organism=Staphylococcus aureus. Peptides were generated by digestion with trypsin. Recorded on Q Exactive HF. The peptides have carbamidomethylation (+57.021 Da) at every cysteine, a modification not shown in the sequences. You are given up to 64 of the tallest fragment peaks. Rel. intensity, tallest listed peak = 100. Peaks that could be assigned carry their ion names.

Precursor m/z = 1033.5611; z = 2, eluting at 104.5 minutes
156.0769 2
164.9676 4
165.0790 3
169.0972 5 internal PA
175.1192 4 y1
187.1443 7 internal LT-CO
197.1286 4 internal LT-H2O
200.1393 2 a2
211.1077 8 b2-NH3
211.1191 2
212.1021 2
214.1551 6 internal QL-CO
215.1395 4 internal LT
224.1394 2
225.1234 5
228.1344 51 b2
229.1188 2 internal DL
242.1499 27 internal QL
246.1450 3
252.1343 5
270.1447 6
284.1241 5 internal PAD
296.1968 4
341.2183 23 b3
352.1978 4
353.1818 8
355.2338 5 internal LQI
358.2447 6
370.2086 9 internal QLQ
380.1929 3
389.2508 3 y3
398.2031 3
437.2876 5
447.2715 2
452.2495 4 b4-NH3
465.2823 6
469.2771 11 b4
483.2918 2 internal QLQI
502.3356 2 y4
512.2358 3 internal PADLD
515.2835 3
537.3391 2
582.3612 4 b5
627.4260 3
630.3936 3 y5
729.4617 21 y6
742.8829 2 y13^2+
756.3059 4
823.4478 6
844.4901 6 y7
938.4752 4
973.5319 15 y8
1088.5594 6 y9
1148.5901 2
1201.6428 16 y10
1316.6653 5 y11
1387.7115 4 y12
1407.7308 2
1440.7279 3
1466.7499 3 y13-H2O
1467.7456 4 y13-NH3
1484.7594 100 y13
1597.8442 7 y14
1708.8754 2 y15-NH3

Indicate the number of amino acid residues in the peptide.
18 amino acid residues.

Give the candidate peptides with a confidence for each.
{"VQLQIPADLDEDVQLTLR": "99%"}

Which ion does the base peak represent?
The peak at m/z 1484.7594 is the ion y13, which here means the last 13 residues (PADLDEDVQLTLR), charge 1+.

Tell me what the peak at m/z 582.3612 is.
Peak at m/z 582.3612, assigned b5: the first 5 residues (VQLQI), charge 1+.

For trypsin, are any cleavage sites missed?
None present.